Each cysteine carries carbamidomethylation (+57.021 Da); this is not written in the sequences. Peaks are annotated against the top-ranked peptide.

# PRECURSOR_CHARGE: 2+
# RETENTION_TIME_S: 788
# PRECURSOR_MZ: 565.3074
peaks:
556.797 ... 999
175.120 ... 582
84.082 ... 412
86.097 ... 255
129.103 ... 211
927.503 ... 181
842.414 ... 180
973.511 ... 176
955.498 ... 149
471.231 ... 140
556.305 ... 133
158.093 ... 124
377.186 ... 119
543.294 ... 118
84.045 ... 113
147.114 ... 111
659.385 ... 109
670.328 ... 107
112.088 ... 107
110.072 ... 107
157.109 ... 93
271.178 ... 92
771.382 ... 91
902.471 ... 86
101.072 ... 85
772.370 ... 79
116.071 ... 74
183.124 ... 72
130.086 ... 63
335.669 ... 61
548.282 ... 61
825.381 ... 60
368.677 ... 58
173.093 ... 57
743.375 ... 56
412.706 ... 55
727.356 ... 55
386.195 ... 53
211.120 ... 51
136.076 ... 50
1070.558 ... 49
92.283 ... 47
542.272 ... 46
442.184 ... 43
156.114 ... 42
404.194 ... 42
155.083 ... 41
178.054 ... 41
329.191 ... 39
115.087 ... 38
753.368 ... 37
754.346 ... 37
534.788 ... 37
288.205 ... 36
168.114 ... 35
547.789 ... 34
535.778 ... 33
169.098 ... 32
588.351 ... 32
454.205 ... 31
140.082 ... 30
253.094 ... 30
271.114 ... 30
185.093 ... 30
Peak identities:
175.12,y1
288.21,y2
659.39,y6
902.47,y9
973.51,y10
471.23,b5
771.38,b8
386.20,b8^2
842.41,b9
955.50,b10
157.11,y1-H2O
158.09,y1-NH3
271.18,y2-NH3
211.12,b2-NH3
454.21,b5-NH3
753.37,b8-H2O
754.35,b8-NH3
377.19,b8-H2O^2
825.38,b9-NH3
412.71,b9-H2O^2
927.50,a10
556.31,precursor-H2O^2
556.80,precursor-NH3^2
84.05,E-H2O immonium
84.08,K-NH3 immonium
86.10,L/I immonium
112.09,R-NH3 immonium
Candidates:
#1 RAGGEKGDAIR (confidence 99%)
Theoretical neutral mass: 1128.6000 Da | Mass error: +0.2 ppm | Explained intensity: 67% | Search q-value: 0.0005 | Source protein: HIT-type domain-containing protein (FUG_LOCUS541974, A0A2H3H9I1) | Protein's organism: Gibberella zeae

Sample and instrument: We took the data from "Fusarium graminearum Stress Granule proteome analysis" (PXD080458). Organism(s): Fusarium graminearum. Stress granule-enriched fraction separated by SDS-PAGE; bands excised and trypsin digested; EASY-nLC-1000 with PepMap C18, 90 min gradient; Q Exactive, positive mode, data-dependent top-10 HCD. Sample conditions: extract: stress granule-enriched fraction. Proteins were cut into peptides with trypsin. Analysis was carried out on Q Exactive.